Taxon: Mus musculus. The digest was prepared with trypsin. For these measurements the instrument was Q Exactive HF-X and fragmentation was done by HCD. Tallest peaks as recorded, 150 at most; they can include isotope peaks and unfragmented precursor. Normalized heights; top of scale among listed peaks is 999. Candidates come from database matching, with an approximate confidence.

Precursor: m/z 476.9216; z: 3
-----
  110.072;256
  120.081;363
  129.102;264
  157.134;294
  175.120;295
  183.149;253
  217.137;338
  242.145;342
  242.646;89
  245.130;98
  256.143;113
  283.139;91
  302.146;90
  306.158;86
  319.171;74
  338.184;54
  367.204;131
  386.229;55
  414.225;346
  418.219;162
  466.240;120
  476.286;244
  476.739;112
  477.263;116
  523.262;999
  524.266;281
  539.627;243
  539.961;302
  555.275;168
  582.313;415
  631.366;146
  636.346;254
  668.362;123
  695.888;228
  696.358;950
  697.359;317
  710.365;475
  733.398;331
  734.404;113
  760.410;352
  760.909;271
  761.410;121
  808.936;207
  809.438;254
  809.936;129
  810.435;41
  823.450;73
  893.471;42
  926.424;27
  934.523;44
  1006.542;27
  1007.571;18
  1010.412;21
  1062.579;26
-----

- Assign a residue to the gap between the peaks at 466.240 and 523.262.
  Gap of 57.022 observed, consistent with residue mass 57.021 for glycine (G).

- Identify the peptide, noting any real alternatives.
  1. RAWPANPLGFGSR	99%

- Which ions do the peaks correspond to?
  175.120 (y1) | 319.171 (y3) | 466.240 (y4) | 523.262 (y5) | 636.346 (y6) | 733.398 (y7) | 367.204 (y7++) | 414.225 (b3) | 256.143 (b4++) | 582.313 (b5) | 696.358 (b6) | 302.146 (y3-NH3) | 386.229 (a3) | 668.362 (a6) | 283.139 (int PAN) | 120.081 (immonium F) | 524.266 (y5 13C) | 697.359 (b6 13C) | 734.404 (y7 13C)